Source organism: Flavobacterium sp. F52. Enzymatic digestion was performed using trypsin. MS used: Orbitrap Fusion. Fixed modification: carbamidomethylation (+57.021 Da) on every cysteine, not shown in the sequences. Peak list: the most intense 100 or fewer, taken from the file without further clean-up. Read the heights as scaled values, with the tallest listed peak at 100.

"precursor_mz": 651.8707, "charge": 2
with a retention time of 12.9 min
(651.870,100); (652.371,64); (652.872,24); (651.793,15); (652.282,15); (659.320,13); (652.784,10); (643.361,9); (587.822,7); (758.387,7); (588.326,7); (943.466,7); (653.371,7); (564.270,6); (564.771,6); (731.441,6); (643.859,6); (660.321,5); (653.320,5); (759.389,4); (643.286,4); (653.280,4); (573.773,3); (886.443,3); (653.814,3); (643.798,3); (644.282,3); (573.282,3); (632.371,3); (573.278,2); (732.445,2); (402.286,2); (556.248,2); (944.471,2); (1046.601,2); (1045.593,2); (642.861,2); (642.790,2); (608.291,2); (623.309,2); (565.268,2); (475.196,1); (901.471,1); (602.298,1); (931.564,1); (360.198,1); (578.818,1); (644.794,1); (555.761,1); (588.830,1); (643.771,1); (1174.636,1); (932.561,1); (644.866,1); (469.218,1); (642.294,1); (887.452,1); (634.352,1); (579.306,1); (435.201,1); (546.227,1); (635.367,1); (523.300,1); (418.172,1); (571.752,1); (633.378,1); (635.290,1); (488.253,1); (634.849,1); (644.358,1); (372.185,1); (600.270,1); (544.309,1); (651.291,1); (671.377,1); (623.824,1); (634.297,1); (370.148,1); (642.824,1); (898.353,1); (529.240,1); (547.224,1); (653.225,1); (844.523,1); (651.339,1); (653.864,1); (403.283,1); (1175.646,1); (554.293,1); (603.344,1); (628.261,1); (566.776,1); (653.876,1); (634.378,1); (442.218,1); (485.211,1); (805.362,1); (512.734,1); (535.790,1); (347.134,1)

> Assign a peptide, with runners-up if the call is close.
1. KENSIVTEVRK (confidence 99%)

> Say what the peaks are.
651.870: parent++
652.371: parent++ M+1
652.872: parent++ M+2
643.361: parent-NH3++
587.822: y10++
588.326: y10++ M+1
731.441: y6
643.859: parent-NH3++ M+1
632.371: y5
732.445: y6 M+1
402.286: y3
1046.601: y9 M+1
1045.593: y9
642.861: parent-H2O++
901.471: b8
931.564: y8
578.818: b10++
588.830: y10++ M+2
1174.636: y10
932.561: y8 M+1
579.306: y10-NH3++
523.300: y9++
633.378: y5 M+1
644.358: parent-NH3++ M+2
372.185: b3
671.377: b6
844.523: y7
1175.646: y10 M+1
554.293: b5-H2O
634.378: y5 M+2

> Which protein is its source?
DUF349 domain containing protein (SAMN02927916_1343, A0ABY0LH81, Flavobacterium anhuiense), residues 624 to 634 (other genes whose proteins hold it: 2).